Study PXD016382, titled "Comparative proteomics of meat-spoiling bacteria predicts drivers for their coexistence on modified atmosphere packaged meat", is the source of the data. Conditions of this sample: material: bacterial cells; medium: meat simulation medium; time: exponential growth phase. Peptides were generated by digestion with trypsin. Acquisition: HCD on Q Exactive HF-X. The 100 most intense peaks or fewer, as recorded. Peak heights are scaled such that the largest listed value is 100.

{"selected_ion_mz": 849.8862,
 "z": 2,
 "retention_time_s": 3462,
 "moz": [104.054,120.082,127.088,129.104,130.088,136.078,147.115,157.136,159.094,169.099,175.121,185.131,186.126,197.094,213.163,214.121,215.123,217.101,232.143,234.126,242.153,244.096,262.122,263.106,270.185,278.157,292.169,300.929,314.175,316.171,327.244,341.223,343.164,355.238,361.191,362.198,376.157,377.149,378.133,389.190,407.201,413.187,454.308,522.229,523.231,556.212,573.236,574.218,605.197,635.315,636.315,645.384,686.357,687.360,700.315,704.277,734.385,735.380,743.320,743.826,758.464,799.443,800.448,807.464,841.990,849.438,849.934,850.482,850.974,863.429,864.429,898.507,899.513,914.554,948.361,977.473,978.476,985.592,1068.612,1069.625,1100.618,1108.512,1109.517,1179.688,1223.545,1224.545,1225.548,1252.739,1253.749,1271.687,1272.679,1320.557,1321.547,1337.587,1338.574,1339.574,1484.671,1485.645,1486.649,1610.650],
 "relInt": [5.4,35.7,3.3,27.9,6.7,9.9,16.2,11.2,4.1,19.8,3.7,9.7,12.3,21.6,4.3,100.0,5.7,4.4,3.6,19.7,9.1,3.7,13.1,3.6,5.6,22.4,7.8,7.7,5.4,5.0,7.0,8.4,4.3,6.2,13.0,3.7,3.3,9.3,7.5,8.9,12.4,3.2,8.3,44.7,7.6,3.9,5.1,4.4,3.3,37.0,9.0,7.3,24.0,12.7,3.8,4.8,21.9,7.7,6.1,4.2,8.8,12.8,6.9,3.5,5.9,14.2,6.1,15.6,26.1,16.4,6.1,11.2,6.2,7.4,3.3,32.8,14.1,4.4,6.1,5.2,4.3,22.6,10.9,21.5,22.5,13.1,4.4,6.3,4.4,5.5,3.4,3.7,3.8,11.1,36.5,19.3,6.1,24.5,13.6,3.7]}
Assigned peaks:
imm. M 104.05
imm. F 120.08
y1-H2O 129.10
y1-NH3 130.09
y1 147.12
a2 186.13
b2-NH3 197.09
int VI 213.16
b2 214.12
b2 isotope 215.12
int NF-CO 234.13
int NE 244.10
int NF 262.12
int FN(+0.98) 263.11
y2 278.16
int NEV 343.16
b3 361.19
b3 isotope 362.20
int NFN(+0.98) 377.15
int FN(+0.98)D 378.13
y3-H2O 389.19
y3 407.20
y4 522.23
y4 isotope 523.23
b5-H2O 573.24
b5-NH3 574.22
y5 635.32
y5 isotope 636.32
b6-H2O 704.28
y6 734.39
y12++ 743.32
y12++ isotope 743.83
y7 863.43
y7 isotope 864.43
b8-NH3 948.36
y8 977.47
y8 isotope 978.48
y9 1108.51
y9 isotope 1109.52
y10 1223.55
y10 isotope 1224.55
y10 2nd isotope 1225.55
y11-H2O 1320.56
y11-NH3 1321.55
y11 1338.57
y11 isotope 1339.57
y12 1485.65
y12 isotope 1486.65
Likeliest peptide: VNFN(+0.98)DMNEVIDEMK
Estimated probability: 99%
Monoisotopic mass: 1697.7277 Da; Share of listed intensity explained: 64%; Bond coverage: 12 of 13; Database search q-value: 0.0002